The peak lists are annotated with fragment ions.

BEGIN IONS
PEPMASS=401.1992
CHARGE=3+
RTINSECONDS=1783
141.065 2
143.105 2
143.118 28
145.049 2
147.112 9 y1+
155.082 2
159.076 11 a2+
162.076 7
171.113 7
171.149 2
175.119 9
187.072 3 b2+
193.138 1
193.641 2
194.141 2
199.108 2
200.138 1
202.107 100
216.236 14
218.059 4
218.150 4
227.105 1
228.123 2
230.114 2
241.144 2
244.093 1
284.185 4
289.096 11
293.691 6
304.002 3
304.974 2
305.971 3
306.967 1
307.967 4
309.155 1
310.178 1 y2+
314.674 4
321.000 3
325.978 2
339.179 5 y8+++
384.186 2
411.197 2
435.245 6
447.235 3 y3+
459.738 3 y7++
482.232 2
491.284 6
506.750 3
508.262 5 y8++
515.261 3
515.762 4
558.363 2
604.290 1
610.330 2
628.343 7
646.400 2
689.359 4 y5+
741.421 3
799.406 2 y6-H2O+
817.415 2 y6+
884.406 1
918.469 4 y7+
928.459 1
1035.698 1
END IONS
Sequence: DAPTQLEHYK, 0.90
Chemical formula: C53H80N14O18 | Calculated monoisotopic mass: 1200.5775 Da | Intensity explained: 15% | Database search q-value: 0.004 | From protein: Apolipoprotein A-Ia (apoa1a, O42363) | Cleavage: one end was not made by the enzyme

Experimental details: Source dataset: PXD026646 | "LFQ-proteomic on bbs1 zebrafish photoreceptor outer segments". Sample origin: Danio rerio. The digestion used trypsin. Acquisition: HCD on Q Exactive HF.